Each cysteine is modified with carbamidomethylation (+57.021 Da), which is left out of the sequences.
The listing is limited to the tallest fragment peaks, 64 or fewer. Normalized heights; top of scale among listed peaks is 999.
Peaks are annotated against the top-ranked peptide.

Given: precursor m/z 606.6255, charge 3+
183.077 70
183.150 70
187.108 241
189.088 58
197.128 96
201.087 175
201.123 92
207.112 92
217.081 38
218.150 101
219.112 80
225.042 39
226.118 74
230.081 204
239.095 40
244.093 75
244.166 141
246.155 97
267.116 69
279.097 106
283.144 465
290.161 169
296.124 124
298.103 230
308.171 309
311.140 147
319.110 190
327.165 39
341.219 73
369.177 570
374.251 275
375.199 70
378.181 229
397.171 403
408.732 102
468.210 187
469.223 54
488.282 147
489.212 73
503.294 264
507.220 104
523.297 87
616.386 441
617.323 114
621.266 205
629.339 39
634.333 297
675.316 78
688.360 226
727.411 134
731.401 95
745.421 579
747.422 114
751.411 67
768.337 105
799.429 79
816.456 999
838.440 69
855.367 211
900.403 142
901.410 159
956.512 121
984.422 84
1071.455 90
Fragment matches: 201.123: y2-17, 218.150: y2, 290.161: b3-18, 308.171: b3, 311.140: y5^2, 327.165: int(PTQ), 378.181: y3, 489.212: y4-18, 507.220: y4, 621.266: y5, 634.333: b6, 747.422: b7, 768.337: y6, 855.367: y7, 984.422: y8, 1071.455: y9
Proposed sequence: GIHPTQISESFNECAK
Estimated confidence: high
Other candidates: nothing close
Modifications: only the fixed ones; Intensity explained: 22%; Bonds covered: 10 of 15; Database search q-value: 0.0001; Protein: T-complex protein 1 subunit delta (LMXM_21_1090, E9AV93); Species: Leishmania mexicana; Measured neutral mass: 1816.855 Da

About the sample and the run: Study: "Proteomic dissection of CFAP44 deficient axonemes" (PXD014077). The material is from Leishmania mexicana MHOM/GT/2001/U1103. The study asks how loss of the axonemal protein CFAP44 changes the protein composition of the Leishmania mexicana flagellar axoneme. Flagellar skeletons were purified from CFAP44 knockout promastigotes and the parental Cas9 T7 line and compared by label-free quantitative proteomics. Sample conditions: strain: MHOM/GT/2001/U1103 Cas9 T7; material: flagellar skeletons (axonemes) of promastigotes; genotype: parental (Cas9 T7); extract: detergent- and salt-insoluble flagellar skeleton fraction. Proteolysis: trypsin. Fragment spectra were generated by HCD and measured on Q Exactive.